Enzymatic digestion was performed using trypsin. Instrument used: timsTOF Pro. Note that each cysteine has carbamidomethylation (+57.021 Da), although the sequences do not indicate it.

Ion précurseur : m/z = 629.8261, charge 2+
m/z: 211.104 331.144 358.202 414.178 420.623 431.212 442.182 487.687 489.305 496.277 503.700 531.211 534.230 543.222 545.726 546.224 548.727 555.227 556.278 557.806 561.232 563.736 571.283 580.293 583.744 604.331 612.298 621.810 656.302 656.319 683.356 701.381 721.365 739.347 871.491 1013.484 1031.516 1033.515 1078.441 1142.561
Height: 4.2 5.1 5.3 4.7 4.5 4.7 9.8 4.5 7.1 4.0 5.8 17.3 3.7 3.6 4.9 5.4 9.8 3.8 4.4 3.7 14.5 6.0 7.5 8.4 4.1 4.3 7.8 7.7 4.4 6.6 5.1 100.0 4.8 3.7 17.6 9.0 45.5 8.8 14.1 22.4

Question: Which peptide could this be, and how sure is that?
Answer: VQCGLPDITGAK
Confidence: high

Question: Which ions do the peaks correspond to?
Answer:
331.144 → internal-CGL
489.305 → y5
571.283 → y11-H2O++
580.293 → y11++
604.331 → y6
701.381 → y7
871.491 → y9
1031.516 → y10
1142.561 → y11-NH3

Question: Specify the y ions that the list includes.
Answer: y5, y6, y7, y9, y10 and y11.

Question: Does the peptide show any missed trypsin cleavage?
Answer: No missed cleavages.